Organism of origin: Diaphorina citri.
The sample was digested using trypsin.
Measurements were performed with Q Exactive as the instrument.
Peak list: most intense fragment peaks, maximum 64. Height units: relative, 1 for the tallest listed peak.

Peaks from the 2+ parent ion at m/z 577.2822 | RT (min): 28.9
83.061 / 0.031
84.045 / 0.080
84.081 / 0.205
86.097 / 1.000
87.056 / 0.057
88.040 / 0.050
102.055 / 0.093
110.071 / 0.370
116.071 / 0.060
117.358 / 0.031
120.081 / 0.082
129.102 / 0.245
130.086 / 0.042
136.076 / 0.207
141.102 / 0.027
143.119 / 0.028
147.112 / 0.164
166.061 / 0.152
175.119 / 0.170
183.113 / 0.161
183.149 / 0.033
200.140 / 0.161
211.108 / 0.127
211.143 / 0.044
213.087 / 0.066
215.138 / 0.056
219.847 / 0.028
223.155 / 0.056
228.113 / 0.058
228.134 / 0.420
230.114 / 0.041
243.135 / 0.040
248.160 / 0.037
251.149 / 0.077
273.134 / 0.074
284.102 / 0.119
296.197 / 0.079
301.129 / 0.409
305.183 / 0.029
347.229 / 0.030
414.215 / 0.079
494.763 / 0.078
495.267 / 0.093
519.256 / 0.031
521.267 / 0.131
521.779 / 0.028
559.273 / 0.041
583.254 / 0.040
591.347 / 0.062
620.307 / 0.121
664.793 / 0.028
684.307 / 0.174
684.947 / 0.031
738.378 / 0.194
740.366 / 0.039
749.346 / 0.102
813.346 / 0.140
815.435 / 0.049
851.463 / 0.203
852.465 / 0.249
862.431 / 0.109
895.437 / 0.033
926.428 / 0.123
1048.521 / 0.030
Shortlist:
* LNLETMM[+15.9949]GTK [55%]
* LNLETM[+15.9949]MGTK [45%]
The peaks do not settle the modification site.
Protein match: dihydrolipoyl dehydrogenase (LOC103525038, A0A3Q0IP13)
Protein's organism: Diaphorina citri
Peak labels (best match):
147.112 y1
248.160 y2
305.183 y3
583.254 y5
684.307 y6
813.346 y7
926.428 y8
228.134 b2
129.102 y1-H2O
130.086 y1-NH3
519.256 y5-CH4SO
620.307 y6-CH4SO
749.346 y7-CH4SO
862.431 y8-CH4SO
211.108 b2-NH3
200.140 a2
84.045 imm. E-H2O
84.081 imm. K-NH3
86.097 imm. L/I
87.056 imm. N
102.055 imm. E